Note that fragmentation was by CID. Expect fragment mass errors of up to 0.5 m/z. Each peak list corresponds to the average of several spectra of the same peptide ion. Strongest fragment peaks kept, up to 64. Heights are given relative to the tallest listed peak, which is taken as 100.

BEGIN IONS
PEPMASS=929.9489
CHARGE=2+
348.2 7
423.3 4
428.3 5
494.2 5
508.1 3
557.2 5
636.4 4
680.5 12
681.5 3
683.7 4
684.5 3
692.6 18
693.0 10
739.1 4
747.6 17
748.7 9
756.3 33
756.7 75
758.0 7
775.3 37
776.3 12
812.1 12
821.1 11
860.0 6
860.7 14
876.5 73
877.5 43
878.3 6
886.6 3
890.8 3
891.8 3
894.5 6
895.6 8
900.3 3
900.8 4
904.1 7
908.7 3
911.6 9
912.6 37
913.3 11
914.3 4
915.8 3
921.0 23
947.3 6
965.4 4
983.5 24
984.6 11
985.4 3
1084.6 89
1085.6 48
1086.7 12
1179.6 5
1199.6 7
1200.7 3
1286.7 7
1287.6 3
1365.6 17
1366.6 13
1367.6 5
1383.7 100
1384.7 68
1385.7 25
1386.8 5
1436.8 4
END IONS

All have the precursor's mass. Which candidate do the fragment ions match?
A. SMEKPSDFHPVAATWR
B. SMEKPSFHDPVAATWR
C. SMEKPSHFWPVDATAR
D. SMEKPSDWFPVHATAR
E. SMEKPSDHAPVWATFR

Answer: E
Matched b and y ions: 10 for A, 9 for B, 10 for C, 11 for D and 21 for E.

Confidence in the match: 99%
Marked peaks:
348.2	b3+
423.3	y3+
494.2	y4+
680.5	y5+
681.5	y5+ isotope
692.6	y12++
747.6	y13-H2O++ or a7+
756.7	y13++
775.3	b7+
776.3	b7+ isotope
812.1	y14-H2O++
821.1	y14++
876.5	y7+
877.5	y7+ isotope
886.6	y15++
894.5	b8-H2O+
912.6	b8+
921.0	precursor-H2O++
965.4	b9-H2O+
983.5	b9+
984.6	b9+ isotope
1084.6	y9+
1085.6	y9+ isotope
1179.6	b11+
1199.6	y10+
1200.7	y10+ isotope
1286.7	y11+
1287.6	y11+ isotope
1365.6	b12+
1366.6	b12+ isotope
1383.7	y12+
1384.7	y12+ isotope
1436.8	b13+